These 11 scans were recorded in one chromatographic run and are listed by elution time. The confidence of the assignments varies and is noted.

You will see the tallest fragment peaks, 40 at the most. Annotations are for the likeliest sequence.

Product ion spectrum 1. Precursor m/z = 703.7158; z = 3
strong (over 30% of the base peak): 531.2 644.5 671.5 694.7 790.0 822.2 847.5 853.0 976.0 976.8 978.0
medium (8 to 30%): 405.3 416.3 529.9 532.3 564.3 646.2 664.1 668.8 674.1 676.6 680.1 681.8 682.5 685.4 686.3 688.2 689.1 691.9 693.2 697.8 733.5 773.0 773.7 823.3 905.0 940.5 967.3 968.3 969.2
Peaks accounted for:
564.3 y3
693.2 y4
822.2 y5
733.5 y10++
790.0 y11++
847.5 y12++
905.0 y13++
416.3 b2
531.2 b3
529.9 b6++
773.7 b11++
644.5 b9++ or b4
697.8 precursor-H2O+++
532.3 b3 isotope
823.3 y5 isotope
Peptide matches:
  [TMT6plex]-ADDLGK[TMT6plex]GGN[Deamidated]EESTK[TMT6plex] | very likely, 95%
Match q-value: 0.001

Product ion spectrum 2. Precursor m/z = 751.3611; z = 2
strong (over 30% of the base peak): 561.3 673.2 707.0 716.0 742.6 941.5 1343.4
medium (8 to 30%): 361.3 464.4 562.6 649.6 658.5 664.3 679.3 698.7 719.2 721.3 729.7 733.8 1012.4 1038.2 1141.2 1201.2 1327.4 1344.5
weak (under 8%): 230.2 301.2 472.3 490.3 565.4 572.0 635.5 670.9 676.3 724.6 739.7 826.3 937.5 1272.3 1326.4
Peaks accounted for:
361.3 y3
490.3 y4
561.3 y5
676.3 y6
937.5 y8
1038.2 y9
1201.2 y10
301.2 b1
464.4 b2
565.4 b3
679.3 b4
826.3 b5
941.5 b6
1012.4 b7
1141.2 b8
649.6 b9++
707.0 b10++
472.3 y4-H2O
742.6 precursor-H2O++
Peptide matches:
  [TMT6plex]-AYTNFDAERDA | near certain, 99%
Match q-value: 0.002

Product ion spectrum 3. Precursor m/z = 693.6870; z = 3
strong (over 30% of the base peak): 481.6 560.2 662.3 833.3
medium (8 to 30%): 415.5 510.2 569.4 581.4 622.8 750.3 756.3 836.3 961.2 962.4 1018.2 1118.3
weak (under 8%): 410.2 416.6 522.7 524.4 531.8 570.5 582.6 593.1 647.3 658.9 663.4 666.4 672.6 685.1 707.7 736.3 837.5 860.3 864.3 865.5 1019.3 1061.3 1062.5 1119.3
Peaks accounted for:
864.3 y8
961.2 y9
481.6 y9++
1018.2 y10
510.2 y10++
756.3 y15++
833.3 y17++
666.4 b5
836.3 b7
1061.3 b9
1118.3 b10
560.2 b10++
750.3 b14++
1019.3 y10 isotope
1062.5 b9 isotope
1119.3 b10 isotope
Peptide matches:
  [TMT6plex]-GQPGPP[Oxidation]GPQGPP[Oxidation]GIGYEGR | likely, 65%

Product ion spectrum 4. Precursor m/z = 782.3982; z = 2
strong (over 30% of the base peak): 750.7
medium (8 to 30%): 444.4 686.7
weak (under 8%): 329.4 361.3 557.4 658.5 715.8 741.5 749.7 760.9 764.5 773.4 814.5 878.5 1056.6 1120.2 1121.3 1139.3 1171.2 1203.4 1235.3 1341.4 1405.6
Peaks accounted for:
361.3 y3
878.5 y8
329.4 b1
444.4 b2
557.4 b3
686.7 b4
773.4 precursor-H2O++
Peptide matches:
  [TMT6plex]-VDLEP[Oxidation]GTMDSVR | toss-up, 45%
  [TMT6plex]-VDLEPGTM[Oxidation]DSVR | toss-up, 45%
The doubt is over which residue is modified.

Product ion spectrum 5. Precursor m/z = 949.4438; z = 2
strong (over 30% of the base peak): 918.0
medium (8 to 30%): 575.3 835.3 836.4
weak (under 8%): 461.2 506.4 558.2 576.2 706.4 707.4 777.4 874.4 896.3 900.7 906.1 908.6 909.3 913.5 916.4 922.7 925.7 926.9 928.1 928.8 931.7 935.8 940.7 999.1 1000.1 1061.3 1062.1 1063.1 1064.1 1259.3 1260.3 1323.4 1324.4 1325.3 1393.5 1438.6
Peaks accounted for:
461.2 y4
506.4 b2
835.3 b5
1323.4 b9
575.3 y5 or b3-H2O
Peptide matches:
  [TMT6plex]-FESLEPEM[Oxidation]N[Deamidated]NQASR | likely, 65%

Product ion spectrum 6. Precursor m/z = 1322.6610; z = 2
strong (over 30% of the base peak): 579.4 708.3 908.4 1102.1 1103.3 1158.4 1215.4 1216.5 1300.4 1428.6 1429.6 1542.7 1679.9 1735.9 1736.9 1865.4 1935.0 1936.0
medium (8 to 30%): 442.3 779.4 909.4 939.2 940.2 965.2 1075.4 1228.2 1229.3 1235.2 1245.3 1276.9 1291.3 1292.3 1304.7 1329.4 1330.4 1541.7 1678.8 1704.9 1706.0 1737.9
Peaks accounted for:
939.2 y8
1228.2 y10
1329.4 y11
1428.6 y12
1541.7 y13
1678.8 y14
1735.9 y15
1936.0 y17
1158.4 y20++
442.3 b2
579.4 b3
708.3 b4
779.4 b5
908.4 b6
965.2 b7
1215.4 b9
1704.9 b13
1235.2 b20++
909.4 b6 isotope
1216.5 b9 isotope
Peptide matches:
  [TMT6plex]-VLHEAEGHIVTC[Carbamidomethyl]ETNTGEVYR with an M+1 precursor | near certain, 99%
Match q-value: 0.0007

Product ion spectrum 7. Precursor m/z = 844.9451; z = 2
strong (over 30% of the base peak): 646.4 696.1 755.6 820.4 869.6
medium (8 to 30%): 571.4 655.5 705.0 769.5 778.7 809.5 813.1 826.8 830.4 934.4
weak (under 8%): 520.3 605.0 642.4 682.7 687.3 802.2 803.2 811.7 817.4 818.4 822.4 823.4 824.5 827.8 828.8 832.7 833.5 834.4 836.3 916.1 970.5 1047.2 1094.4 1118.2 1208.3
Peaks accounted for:
820.4 y7
934.4 y8
571.4 b3
642.4 b4
755.6 b5
869.6 b6
1094.4 b8
Peptide matches:
  [TMT6plex]-NQVALNPQNTVFD | near certain, 99%
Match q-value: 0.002

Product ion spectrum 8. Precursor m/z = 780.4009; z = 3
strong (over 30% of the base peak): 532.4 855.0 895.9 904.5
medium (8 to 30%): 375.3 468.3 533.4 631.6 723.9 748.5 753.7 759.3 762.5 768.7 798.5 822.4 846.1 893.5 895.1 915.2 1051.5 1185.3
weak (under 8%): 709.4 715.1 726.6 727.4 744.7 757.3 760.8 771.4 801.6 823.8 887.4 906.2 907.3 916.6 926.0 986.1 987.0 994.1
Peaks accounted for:
532.4 y4
631.6 y5
744.7 y6
801.6 y7
916.6 y8
723.9 y14++
759.3 y15++
709.4 b5
822.4 b6
893.5 b7
1051.5 b9
798.5 b15++
855.0 b16++
904.5 b17++
726.6 y6-H2O
715.1 y14-H2O++
846.1 b16-H2O++
895.9 b17-H2O++
533.4 y4 isotope
Peptide matches:
  [TMT6plex]-ATGSYIAGTNGNSN[Deamidated]GLVPM[Oxidation]LR | toss-up, 50%
  [TMT6plex]-ATGSYIAGTN[Deamidated]GNSNGLVPM[Oxidation]LR | long shot, 25%
  [TMT6plex]-ATGSYIAGTN[Deamidated]GNSNGLVP[Oxidation]MLR | long shot, 5%
The doubt is over which residue is modified.

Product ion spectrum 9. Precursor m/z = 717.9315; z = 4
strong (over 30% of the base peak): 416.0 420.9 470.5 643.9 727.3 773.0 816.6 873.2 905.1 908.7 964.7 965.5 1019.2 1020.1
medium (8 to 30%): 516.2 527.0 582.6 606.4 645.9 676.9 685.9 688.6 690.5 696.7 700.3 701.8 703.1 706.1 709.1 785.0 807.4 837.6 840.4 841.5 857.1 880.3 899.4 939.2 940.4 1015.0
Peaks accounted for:
416.0 y5++
773.0 y10++
816.6 y11++
873.2 y12++
582.6 y12+++
908.7 y13++
965.5 y14++
643.9 y14+++
1015.0 y15++
676.9 y15+++
785.0 y18+++
837.6 y20+++
516.2 b3
727.3 b5
840.4 b6
700.3 y4-NH3
841.5 b6 isotope
Peptide matches:
  [TMT6plex]-QASPNIVIALSGNK[TMT6plex]ADLANK[TMT6plex]R with an M+1 precursor | very likely, 95%
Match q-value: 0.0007

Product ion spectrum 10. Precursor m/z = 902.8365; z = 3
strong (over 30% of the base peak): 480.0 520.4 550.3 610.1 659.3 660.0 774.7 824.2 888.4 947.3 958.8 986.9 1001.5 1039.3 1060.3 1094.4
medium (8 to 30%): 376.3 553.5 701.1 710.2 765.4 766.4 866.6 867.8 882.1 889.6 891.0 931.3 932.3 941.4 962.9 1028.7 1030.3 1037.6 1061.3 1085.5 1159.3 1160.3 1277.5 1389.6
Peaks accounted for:
376.3 y1
520.4 y3
931.3 y8
1060.3 y9
1159.3 y10
1389.6 y12
480.0 b5++
553.5 b6++
610.1 b7++
659.3 b8++
710.2 b9++
774.7 b10++
824.2 b11++
888.4 b12++
1037.6 b16++
1094.4 b17++
941.4 b5-NH3
765.4 b10-H2O++
1028.7 b16-H2O++
1085.5 b17-NH3++ or b17-H2O++
932.3 y8 isotope
1061.3 y9 isotope
1160.3 y10 isotope
Peptide matches:
  [TMT6plex]-QK[TMT6plex]GADFLVTEVEN[Ammonia-loss]GGSLGSK[TMT6plex] | likely, 70%

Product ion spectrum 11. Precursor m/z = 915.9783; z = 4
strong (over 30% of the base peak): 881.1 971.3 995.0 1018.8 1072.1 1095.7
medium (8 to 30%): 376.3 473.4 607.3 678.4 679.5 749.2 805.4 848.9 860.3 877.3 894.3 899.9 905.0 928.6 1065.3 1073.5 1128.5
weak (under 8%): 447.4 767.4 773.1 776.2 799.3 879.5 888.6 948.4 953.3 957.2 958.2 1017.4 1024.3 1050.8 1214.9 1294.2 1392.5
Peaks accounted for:
376.3 y1
447.4 y2
607.3 y3
678.4 y4
749.2 y5
877.3 y6
948.4 y7
1017.4 b14++
776.2 b16+++
881.1 b19+++
905.0 b20+++
1392.5 b21++
928.6 b21+++
971.3 b22+++
995.0 b23+++
1018.8 b24+++
1072.1 b25+++
1095.7 b26+++
767.4 a5
679.5 y4 isotope
Peptide matches:
  [TMT6plex]-TIDHVK[TMT6plex]GDSFAYIQYESLDAAQAAC[Carbamidomethyl]AK[TMT6plex] with an M+1 precursor | likely, 80%
  [TMT6plex]-TIDHVK[TMT6plex]GDSFAYIQ[Deamidated]YESLDAAQAAC[Carbamidomethyl]AK[TMT6plex] | long shot, 5%
The 1 Da shift has two readings: isotope or deamidation.

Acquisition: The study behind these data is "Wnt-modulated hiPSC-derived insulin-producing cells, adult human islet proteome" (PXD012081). This one is from Homo sapiens. Experimental condition: run type: fraction series; material: hiPSC-derived pancreatic endocrine cells and adult pancreatic islets (mixed in TMT pool); extract: basic pH reversed-phase peptide fraction. The sample was digested using trypsin. Acquisition details: instrument Orbitrap Fusion, fragmentation CID. Fragment masses are of low resolution, good to about 0.5 m/z.